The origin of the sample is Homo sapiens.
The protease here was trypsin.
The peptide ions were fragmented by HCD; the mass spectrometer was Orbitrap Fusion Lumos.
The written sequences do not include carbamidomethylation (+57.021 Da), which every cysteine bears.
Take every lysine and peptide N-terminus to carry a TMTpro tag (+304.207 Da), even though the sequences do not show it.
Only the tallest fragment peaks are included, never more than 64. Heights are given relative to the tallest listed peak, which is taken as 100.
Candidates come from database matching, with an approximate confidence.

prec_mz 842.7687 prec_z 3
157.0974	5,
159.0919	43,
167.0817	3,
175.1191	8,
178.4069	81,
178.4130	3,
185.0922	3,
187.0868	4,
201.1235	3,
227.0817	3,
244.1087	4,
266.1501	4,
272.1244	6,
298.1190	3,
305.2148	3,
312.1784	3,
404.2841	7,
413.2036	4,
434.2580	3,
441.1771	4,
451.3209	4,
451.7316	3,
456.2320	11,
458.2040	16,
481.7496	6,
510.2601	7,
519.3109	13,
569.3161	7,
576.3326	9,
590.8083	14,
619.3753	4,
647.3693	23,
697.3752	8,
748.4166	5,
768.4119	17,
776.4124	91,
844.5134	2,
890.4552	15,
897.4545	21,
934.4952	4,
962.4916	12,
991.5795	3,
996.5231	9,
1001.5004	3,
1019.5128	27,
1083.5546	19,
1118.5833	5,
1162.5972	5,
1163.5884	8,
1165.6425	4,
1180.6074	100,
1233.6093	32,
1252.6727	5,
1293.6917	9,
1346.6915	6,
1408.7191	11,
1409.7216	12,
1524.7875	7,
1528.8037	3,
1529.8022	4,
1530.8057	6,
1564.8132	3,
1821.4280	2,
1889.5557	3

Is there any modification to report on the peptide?
Modifications to report: none.

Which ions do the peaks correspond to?
ion	m/z
y1	175.1191
y2	312.1784
y4	456.2320
y5	569.3161
y6	697.3752
y7	768.4119
y8	897.4545
y9	996.5231
y10	1083.5546
y11	1180.6074
y11++	590.8083
y12	1293.6917
y13	1408.7191
y15	1564.8132
b1	404.2841
b2	519.3109
b3	576.3326
b4	647.3693
b5	776.4124
b6	962.4916
b7	1019.5128
b8	1118.5833
b9	1233.6093
b10	1346.6915
y11-H2O	1162.5972
y11-NH3	1163.5884
b7-H2O	1001.5004
a4	619.3753
a5	748.4166
a6	934.4952
int GV	157.0974
int PS-H2O	167.0817
int PS	185.0922
int WG	244.1087
int GVD	272.1244
int DLPS	413.2036
int WGVD	458.2040
Imm-W	159.0919
cleaved tag	305.2148
y13 isotope	1409.7216

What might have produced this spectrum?
VDGAEWGVDLPSVEAQLGSHR (prob. 99%)
Apparently also in the isolation window: ESPLLFPYYPR, 2+, precursor 843.47. Ions: b5 844.5134, b6 991.5795, y9 1165.6425, y10 1252.6727